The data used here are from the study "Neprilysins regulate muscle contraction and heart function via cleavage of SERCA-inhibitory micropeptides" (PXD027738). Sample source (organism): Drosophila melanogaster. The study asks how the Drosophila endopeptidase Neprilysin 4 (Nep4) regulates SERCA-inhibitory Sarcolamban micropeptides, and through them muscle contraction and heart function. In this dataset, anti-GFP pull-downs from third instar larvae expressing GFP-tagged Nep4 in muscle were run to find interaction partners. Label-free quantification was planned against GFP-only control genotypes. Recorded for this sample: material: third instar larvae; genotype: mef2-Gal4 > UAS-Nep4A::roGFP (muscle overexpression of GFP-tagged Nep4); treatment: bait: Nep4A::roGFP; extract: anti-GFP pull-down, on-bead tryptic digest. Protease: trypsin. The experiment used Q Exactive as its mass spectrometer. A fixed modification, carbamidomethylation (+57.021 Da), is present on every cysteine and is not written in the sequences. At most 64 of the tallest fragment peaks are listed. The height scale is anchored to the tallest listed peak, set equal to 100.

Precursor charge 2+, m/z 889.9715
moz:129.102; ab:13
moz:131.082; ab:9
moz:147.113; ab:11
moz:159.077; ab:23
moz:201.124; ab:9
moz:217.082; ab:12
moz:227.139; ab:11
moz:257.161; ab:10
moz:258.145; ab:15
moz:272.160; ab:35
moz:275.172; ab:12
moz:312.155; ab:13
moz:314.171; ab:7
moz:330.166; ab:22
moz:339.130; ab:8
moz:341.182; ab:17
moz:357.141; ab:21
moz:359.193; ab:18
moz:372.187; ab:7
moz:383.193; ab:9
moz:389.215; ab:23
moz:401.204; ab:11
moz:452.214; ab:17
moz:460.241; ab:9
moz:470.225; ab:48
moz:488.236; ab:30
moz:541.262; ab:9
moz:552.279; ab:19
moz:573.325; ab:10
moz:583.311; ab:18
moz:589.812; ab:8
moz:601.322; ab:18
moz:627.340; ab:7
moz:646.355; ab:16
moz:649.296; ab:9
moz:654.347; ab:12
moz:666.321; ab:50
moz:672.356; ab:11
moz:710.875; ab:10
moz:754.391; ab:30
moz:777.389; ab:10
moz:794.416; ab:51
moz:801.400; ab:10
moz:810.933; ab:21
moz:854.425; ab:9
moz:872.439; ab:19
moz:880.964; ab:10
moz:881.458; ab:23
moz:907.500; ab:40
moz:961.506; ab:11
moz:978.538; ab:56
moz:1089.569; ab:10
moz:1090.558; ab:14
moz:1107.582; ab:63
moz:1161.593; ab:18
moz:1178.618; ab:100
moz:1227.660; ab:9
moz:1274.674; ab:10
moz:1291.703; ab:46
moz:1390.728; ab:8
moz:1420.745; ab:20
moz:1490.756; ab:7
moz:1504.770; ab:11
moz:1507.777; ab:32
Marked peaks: y10 (1178.618), y9 (1107.582), y8 (978.538), y6 (794.416), y5 (666.321), b5-H2O (470.225), y11 (1291.703), y7 (907.500), b3 (272.160), y13 (1507.777), y13²⁺ (754.391), b5 (488.236), prec-NH3²⁺ (881.458), b2 (159.077), y3 (389.215), int. LSE (330.166), y14²⁺ (810.933), y12 (1420.745), y4 (552.279), b9 (872.439), b6-H2O (583.311), b6 (601.322), y10-NH3 (1161.593), b4 (359.193), b4-H2O (341.182), y11²⁺ (646.355), y2-NH3 (258.145), y9-NH3 (1090.558), int. LSE-H2O (312.155), y1-H2O (129.102), y2 (275.172), int. SE (217.082), b7-H2O (654.347), int. ALSE (401.204), b7 (672.356), b14 (1504.770), y8-NH3 (961.506), y1 (147.113), y6-NH3 (777.389), b8 (801.400), y2-H2O (257.161), y9-H2O (1089.569), y12²⁺ (710.875), prec-H2O²⁺ (880.964), a6 (573.325), y11-NH3 (1274.674), int. LS (201.124), b9-H2O (854.425), a2 (131.082), a5 (460.241), y5-NH3 (649.296), b12 (1227.660), b13 (1390.728), y10²⁺ (589.812), y13-NH3 (1490.756), int. ELA (314.171), y3-NH3 (372.187)
Putative peptide: SALSELAEALKNYNQK
Match probability: 99%
Precursor error: +4.2 ppm
Intensity explained: 93%
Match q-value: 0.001
Protein: RH61722p (Dmel\CG14419, Q9W4V3)
Residues: 177-192
Organism: Drosophila melanogaster